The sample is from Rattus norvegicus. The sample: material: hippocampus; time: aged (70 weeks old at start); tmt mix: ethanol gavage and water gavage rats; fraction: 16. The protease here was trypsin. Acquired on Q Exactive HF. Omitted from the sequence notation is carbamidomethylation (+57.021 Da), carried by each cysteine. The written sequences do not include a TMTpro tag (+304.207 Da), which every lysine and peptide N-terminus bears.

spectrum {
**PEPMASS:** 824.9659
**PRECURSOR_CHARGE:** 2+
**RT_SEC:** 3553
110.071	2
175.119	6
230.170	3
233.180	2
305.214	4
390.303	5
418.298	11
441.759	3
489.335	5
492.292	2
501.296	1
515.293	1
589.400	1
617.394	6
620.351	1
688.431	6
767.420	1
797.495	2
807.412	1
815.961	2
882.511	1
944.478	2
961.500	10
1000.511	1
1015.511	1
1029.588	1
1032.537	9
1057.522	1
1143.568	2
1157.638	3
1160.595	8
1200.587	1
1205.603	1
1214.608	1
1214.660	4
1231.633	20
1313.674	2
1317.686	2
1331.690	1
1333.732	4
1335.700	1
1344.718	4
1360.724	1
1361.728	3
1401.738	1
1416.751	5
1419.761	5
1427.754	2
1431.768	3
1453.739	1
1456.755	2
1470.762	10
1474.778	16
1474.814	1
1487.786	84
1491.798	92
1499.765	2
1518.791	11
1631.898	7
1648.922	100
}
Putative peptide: LAQAHGFQGFLR
Certainty: secure
Modifications: only the fixed ones
Precursor mass error: +0.2 ppm
Precursor neutral mass: 1647.917 Da
Stretches of unproven order: H5-G6
Labelled peaks:
m/z 175.119: y1
m/z 492.292: y4
m/z 620.351: y5
m/z 767.420: y6
m/z 961.500: y8
m/z 1032.537: y9
m/z 1160.595: y10
m/z 1231.633: y11
m/z 418.298: b1
m/z 489.335: b2
m/z 617.394: b3
m/z 688.431: b4
m/z 882.511: b6
m/z 441.759: b6^2+
m/z 1029.588: b7
m/z 515.293: b7^2+
m/z 1157.638: b8
m/z 1214.660: b9
m/z 1361.728: b10
m/z 1474.814: b11
m/z 807.412: y7-17
m/z 944.478: y8-17
m/z 1015.511: y9-17
m/z 1143.568: y10-17
m/z 1214.608: y11-17
m/z 390.303: a1
m/z 589.400: a3
m/z 1333.732: a10
m/z 815.961: p-18^2+
m/z 1648.922: p
m/z 110.071: H immonium
m/z 305.214: whole tag